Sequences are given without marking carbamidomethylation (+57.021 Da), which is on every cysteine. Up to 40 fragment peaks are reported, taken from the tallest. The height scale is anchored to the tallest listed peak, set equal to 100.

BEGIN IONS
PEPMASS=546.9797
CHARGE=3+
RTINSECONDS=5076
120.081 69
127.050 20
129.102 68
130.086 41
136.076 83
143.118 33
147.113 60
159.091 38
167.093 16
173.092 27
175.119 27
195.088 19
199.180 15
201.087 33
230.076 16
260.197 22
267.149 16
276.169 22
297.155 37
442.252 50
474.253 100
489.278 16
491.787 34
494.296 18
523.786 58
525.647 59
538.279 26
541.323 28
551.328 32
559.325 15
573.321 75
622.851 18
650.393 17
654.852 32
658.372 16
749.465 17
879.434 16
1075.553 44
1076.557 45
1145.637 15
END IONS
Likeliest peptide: RK[+28.0313]TVTAM[+15.9949]DVVYALK
Reliability: less likely
Could also be: R[+28.0313]KTVTAM[+15.9949]DVVYALK (less likely)
The site of the modification is ambiguous.
Neutral mass: 1637.917 Da
Annotation for the first candidate:
y1-H2O: 129.10
y1-NH3: 130.09
imm Y: 136.08
y1: 147.11
y2: 260.20
b8^2: 474.25
y4: 494.30
b9^2: 523.79
precursor-CH4SO^3: 525.65
b10^2: 573.32
b11^2: 654.85
b10: 1145.64

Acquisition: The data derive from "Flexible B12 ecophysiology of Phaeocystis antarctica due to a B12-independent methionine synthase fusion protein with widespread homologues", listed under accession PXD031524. Species of origin: Phaeocystis antarctica. Tryptic digests of culture proteins; trap and C18 reverse-phase nano-LC (140 min gradient) on a Q Exactive Orbitrap, data-dependent top-10 MS2, label-free. Protein cleavage by trypsin. Instrument: Q Exactive.